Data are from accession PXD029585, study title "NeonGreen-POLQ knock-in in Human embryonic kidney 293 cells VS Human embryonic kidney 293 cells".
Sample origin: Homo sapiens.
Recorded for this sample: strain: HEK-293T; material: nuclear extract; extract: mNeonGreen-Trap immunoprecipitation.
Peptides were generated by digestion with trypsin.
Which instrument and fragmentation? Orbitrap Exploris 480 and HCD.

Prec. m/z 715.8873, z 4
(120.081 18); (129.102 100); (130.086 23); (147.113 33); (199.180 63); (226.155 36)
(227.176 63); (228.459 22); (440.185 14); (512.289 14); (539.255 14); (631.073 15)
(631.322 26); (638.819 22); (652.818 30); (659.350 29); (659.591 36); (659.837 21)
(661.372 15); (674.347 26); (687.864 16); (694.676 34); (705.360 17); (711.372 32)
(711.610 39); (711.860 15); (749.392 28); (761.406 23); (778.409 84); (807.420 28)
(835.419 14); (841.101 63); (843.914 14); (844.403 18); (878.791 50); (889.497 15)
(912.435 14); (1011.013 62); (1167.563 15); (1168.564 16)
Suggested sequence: LLITSSPKPQTSDRPTDKPHASLSQR - 90%
Explained intensity: 51%
Cleavages seen: 8 of 25
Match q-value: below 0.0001
Taxon: Homo sapiens
Measured neutral mass: 2859.520 Da
Order taken from the database: P7-K8, P9-D17, K18-H20, A21-R26
Fragment matches: y21 3+ (778.409) | b2 (227.176) | a2 (199.180) | y23 3+ (841.101) | y18 2+ (1011.013) | y24 3+ (878.791) | int. PK (226.155) | y24 4+ (659.350) | y22 3+ (807.420) | y20 3+ (749.392) | y18 3+ (674.347) | y23 4+ 13C (631.322) | y12-H2O 2+ (659.837) | y23 4+ (631.073) | y6 (661.372) | y9 2+ (512.289)